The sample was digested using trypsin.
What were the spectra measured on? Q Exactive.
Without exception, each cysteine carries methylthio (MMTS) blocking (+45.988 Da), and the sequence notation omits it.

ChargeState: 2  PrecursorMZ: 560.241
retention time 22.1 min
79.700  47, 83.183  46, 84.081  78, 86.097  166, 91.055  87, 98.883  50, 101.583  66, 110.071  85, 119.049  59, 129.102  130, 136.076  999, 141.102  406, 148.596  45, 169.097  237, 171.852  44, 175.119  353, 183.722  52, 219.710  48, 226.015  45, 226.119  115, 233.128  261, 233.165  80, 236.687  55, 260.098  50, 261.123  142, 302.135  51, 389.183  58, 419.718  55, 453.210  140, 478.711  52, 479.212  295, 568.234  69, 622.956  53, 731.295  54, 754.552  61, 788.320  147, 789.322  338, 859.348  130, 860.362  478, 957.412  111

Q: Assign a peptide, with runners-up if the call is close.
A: YPAGYDYDR
How sure: confident, 99%

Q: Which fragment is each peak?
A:
ion	m/z
Y immonium	136.076
PA-CO internal	141.102
PA internal	169.097
y1	175.119
PAG internal	226.119
a2	233.128
b2	261.123
b4	389.183
y3	453.210
y8 2+	478.711
y4	568.234
y5	731.295
y6	788.320
y7	859.348

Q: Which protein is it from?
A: Keratin-associated protein 19-2-like isoform X1 (LOC103514844, A0A1S4EIP7), residues 216 to 224.

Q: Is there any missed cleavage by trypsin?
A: No site was missed.

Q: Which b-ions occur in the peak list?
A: b2 and b4.